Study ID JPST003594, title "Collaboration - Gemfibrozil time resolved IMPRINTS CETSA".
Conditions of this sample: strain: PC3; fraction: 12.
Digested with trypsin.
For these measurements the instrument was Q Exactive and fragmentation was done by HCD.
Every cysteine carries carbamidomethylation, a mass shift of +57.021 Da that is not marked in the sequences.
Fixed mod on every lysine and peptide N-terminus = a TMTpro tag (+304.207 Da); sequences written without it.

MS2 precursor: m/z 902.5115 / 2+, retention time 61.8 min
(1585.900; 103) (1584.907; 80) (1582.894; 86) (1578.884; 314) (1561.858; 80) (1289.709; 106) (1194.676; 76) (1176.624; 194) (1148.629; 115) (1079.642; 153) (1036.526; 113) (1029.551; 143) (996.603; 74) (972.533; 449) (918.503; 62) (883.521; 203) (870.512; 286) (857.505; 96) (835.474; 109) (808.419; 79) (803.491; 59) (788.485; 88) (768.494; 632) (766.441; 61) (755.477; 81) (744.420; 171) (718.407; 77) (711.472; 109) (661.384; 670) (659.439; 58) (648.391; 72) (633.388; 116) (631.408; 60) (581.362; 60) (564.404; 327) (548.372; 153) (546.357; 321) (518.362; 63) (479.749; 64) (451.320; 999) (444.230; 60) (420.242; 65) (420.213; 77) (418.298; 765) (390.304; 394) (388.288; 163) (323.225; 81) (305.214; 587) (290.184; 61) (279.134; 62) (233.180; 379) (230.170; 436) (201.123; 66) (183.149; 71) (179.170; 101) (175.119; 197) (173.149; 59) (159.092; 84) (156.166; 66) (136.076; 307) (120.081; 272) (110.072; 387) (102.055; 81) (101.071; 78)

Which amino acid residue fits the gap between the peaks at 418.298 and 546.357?
That is a gap of 128.059, so it matches glutamine (Q) (residue mass 128.059).

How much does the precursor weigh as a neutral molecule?
The m/z less the proton mass (1.00728), all multiplied by 2, is 1803.008 Da.

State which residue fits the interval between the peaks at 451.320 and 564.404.
A difference of 113.084 is observed; it matches leucine or isoleucine (L/I), residue mass 113.084.

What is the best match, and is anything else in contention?
LQDM(ox)LDGFIK
Reliability: high, 99%
Could also be: -

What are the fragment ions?
101.07 immonium Q
120.08 immonium F
305.21 tag ion
390.30 a1
418.30 b1
451.32 y1
518.36 a2
546.36 b2
564.40 y2
633.39 a3
661.38 b3
711.47 y3
744.42 b4-CH4SO
768.49 y4
808.42 b4
857.51 b5-CH4SO
870.51 prec-CH4SO++
883.52 y5
972.53 b6-CH4SO
996.60 y6
1029.55 b7-CH4SO
1036.53 b6
1079.64 y7-CH4SO
1176.62 b8-CH4SO
1194.68 y8-CH4SO
1289.71 b9-CH4SO

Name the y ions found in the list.
y1, y2, y3, y4, y5 and y6.